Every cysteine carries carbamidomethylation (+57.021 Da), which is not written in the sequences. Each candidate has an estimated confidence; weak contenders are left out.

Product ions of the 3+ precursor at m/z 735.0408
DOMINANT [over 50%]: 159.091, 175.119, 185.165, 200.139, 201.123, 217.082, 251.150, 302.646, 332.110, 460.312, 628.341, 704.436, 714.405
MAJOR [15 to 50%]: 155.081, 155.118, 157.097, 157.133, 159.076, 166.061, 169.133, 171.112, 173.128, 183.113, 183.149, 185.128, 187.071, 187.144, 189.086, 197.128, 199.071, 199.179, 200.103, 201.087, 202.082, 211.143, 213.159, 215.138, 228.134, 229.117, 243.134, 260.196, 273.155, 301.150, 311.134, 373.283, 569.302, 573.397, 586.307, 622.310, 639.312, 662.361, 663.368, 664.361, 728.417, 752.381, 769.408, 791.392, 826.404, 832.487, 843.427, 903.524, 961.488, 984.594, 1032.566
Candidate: LVNNQSISEDAEAQMISLLK (confidence 90%)
PTMs: none | Elemental formula: C93H159N25O34S | Calculated mass: 2202.1202 Da | Intensity explained: 22% | Taxon: Echinococcus multilocularis | Order taken from the database: L1-V2, N3-Q5, S6-A11, L19-K20
Identified fragments:
y2 260.196
y3 373.283
y3++ 187.144
y4 460.312
y5 573.397
y6 704.436
y7 832.487
y8 903.524
y9 1032.566
b2 213.159
b5 569.302
b6-NH3 639.312
a2 185.165
internal-SED 332.110

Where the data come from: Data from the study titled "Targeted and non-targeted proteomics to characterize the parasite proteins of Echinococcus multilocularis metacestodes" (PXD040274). The specimen is from Echinococcus multilocularis. Recorded for this sample: material: metacestode vesicle tissue; method: nanoLC C18, Q Exactive, data-dependent label-free. The proteins were cleaved with trypsin. Dissociation method: HCD.